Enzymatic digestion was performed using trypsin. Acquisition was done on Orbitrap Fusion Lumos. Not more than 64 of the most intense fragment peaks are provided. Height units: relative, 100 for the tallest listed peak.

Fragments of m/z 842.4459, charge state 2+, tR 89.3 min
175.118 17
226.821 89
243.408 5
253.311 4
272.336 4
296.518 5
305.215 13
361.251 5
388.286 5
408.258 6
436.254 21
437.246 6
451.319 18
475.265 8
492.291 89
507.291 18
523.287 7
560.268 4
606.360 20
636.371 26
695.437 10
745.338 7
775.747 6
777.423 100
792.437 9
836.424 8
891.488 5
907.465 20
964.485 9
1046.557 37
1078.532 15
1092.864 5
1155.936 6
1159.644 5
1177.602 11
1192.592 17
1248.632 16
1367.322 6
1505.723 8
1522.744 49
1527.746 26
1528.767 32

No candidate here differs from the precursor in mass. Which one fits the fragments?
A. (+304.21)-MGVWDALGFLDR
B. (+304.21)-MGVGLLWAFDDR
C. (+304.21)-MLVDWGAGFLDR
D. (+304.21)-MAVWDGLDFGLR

Choice D, (+304.21)-MAVWDGLDFGLR.

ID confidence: 99%
Assigned peaks: 175.12 = y1, 305.22 = cleaved tag, 408.26 = a1, 436.25 = b1, 475.27 = y4-NH3, 492.29 = y4, 507.29 = b2, 606.36 = b3, 777.42 = y7, 792.44 = b4, 907.47 = b5, 964.49 = b6, 1078.53 = y9, 1177.60 = y10, 1192.59 = b8, 1248.63 = y11